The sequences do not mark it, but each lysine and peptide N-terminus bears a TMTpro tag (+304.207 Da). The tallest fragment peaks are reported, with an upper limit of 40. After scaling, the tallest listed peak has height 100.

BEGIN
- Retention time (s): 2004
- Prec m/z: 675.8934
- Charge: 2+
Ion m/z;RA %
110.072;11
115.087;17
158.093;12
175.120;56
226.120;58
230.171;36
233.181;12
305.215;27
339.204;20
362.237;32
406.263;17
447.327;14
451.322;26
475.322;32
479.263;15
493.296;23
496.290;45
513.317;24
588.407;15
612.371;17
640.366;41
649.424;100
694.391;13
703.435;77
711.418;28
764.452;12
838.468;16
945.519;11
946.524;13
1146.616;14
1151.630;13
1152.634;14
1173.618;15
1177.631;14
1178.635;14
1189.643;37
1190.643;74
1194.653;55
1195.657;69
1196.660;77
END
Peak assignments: y_1-NH3 (158.093); y_1 (175.120); whole tag (305.215); int. PQL (339.204); b_1 (406.263); b_2 (493.296); y_4-NH3 (496.290); y_4 (513.317); a_3 (612.371); b_3 (640.366); y_6-NH3 (694.391); y_6 (711.418); b_5 (838.468); y_8 (945.519); y_8 iso1 (946.524)
Top candidate: TSFPTPQLR (very high, 99%)
Molecular formula: C55[13C]7H100N14[15N]2O17
Intensity explained: 30%
Cleavages seen: 5 of 8
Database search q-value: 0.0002
Protein: cGMP-inhibited 3',5'-cyclic phosphodiesterase 3B (Pde3b, Q61409)
Position in protein: 410-418
Measured neutral mass: 1349.772 Da
Residues whose order the peaks leave open: P4-T5, P6-L8
Probably co-isolated: GIIDPTK, 2+, precursor 676.43. Ions: y_1 (451.322); b_2 (475.322); b_3 (588.407); y_3 (649.424); b_4 (703.435); y_4 (764.452)

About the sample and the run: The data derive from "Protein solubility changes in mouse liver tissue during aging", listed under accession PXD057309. Derived from Mus musculus. Sample conditions: run type: fraction series; material: liver; fraction: 48. Proteolysis was carried out with trypsin. Instrument: Orbitrap Exploris 480 (fragmentation by HCD).